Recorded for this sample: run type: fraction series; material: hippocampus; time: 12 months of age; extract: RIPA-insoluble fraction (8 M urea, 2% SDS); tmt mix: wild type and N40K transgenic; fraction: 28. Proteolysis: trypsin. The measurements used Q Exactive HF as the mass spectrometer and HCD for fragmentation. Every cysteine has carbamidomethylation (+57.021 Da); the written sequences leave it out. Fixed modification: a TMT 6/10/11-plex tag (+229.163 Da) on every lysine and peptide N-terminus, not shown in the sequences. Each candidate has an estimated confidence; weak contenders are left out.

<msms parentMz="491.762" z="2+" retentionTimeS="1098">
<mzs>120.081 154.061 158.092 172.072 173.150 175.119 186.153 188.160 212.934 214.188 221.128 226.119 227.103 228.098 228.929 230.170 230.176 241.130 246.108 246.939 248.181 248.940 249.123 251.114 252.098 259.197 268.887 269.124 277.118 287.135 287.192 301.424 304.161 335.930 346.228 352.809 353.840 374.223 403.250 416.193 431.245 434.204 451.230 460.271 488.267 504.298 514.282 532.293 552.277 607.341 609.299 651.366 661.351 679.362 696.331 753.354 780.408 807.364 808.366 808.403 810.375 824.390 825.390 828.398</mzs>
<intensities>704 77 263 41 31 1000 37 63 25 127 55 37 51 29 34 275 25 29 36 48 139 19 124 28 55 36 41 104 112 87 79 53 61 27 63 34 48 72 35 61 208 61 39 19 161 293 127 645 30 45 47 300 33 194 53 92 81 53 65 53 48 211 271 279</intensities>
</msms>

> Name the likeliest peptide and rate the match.
GSGTFER
Estimated confidence: 99%

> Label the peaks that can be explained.
y1 = 175.119 | y2 = 304.161 | y3 = 451.230 | y4 = 552.277 | y5 = 609.299 | y6 = 696.331 | b1 = 287.192 | b2 = 374.223 | b3 = 431.245 | b4 = 532.293 | b5 = 679.362 | b6 = 808.403 | y1-NH3 = 158.092 | y2-NH3 = 287.135 | y3-NH3 = 434.204 | b4-H2O = 514.282 | b5-H2O = 661.351 | a1 = 259.197 | a2 = 346.228 | a3 = 403.250 | a4 = 504.298 | a5 = 651.366 | a6 = 780.408 | internal TF-CO = 221.128 | internal SGT-H2O = 228.098 | internal SGT = 246.108 | internal TF = 249.123 | internal FE = 277.118 | imm F = 120.081 | tag ion = 230.170

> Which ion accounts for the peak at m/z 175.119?
m/z 175.119 is due to y1, that is, the last residue (R), charge 1+.

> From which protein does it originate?
Hepatocyte growth factor-regulated tyrosine kinase substrate (Hgs, Q99LI8), residues 4 to 10.